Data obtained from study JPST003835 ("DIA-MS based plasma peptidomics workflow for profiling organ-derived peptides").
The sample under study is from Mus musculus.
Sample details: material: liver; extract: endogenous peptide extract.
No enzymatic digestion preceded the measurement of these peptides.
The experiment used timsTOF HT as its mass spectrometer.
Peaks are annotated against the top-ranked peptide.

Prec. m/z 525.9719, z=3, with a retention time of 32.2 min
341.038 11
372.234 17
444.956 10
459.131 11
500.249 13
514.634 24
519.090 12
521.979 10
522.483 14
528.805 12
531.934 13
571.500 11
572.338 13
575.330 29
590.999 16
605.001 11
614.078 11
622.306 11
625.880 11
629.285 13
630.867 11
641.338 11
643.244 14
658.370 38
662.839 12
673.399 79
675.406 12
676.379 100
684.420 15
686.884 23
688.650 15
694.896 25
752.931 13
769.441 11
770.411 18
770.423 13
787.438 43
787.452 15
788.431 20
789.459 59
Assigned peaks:
b5 575.330
b6-H2O 658.370
y6 673.399
b6 676.379
y13++ 752.931
y7-NH3 770.411
y7 787.438
b7 789.459
Proposed peptides:
- ATRVFTINTLRNLG (good)
Modified residues: none
Share of listed intensity explained: 46%
Protein: Cytochrome P450, family 2, subfamily c, polypeptide 67 (Cyp2c67, Q569X9)
Protein positions: 122-135
Protein's organism: Mus musculus
Neutral mass: 1574.894 Da
Stretches of unproven order: T2-F5, T9-G14